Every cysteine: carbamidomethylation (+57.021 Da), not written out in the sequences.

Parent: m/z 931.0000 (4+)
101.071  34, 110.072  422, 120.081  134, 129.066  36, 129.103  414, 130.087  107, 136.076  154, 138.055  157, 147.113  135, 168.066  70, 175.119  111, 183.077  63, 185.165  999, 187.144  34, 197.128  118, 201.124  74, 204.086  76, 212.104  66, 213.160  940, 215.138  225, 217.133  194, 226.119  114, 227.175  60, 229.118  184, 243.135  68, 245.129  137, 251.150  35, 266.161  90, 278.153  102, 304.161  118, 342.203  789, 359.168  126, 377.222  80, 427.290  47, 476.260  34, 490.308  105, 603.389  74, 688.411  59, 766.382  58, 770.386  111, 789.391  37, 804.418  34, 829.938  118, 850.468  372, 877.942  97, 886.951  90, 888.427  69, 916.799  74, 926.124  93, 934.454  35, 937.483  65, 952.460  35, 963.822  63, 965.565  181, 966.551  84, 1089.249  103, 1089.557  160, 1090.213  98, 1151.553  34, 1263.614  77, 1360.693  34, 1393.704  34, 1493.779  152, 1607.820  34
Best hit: IVEIPFNSTNKYQLSIHKNPNTSEPQHLLVMK at M+1
Confidence: 80%
Lower-ranked matches: anything else (prob. 20%)
Peaks accounted for:
101.071  34 "imm(Q)", 110.072  422 "imm(H)", 120.081  134 "imm(F)", 129.066  36 "?", 129.103  414 "y1-H2O+", 130.087  107 "y1-NH3+", 136.076  154 "imm(Y)", 138.055  157 "?", 147.113  135 "y1+", 168.066  70 "?", 175.119  111 "?", 183.077  63 "?", 185.165  999 "a2+", 187.144  34 "?", 197.128  118 "?", 201.124  74 "internal-LS", 204.086  76 "?", 212.104  66 "internal-NP", 213.160  940 "b2+", 215.138  225 "internal-EI-CO", 217.133  194 "internal-PF-CO", 226.119  114 "internal-PQ", 227.175  60 "internal-LL", 229.118  184 "internal-VE", 243.135  68 "internal-EI", 245.129  137 "internal-PF", 251.150  35 "internal-IH", 266.161  90 "internal-HK", 278.153  102 "y2+", 304.161  118 "?", 342.203  789 "b3+", 359.168  126 "?", 377.222  80 "y3+", 427.290  47 "?", 476.260  34 "internal-PQHL", 490.308  105 "y4+", 603.389  74 "y5+", 688.411  59 "internal-PQHLLV", 766.382  58 "?", 770.386  111 "?", 789.391  37 "?", 804.418  34 "y14++", 829.938  118 "?", 850.468  372 "?", 877.942  97 "?", 886.951  90 "?", 888.427  69 "?", 916.799  74 "?", 926.124  93 "?", 934.454  35 "?", 937.483  65 "?", 952.460  35 "?", 963.822  63 "?", 965.565  181 "y8+", 966.551  84 "?", 1089.249  103 "?", 1089.557  160 "?", 1090.213  98 "?", 1151.553  34 "?", 1263.614  77 "?", 1360.693  34 "?", 1393.704  34 "?", 1493.779  152 "y13+", 1607.820  34 "y14+"

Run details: Sampled organism(s): Homo sapiens. Experimental condition: material: peripheral blood mononuclear cells; treatment: untreated control; extract: cytoplasmic proteins; method: LC-MS/MS, Q Exactive. Digested with trypsin. Dissociation method: HCD.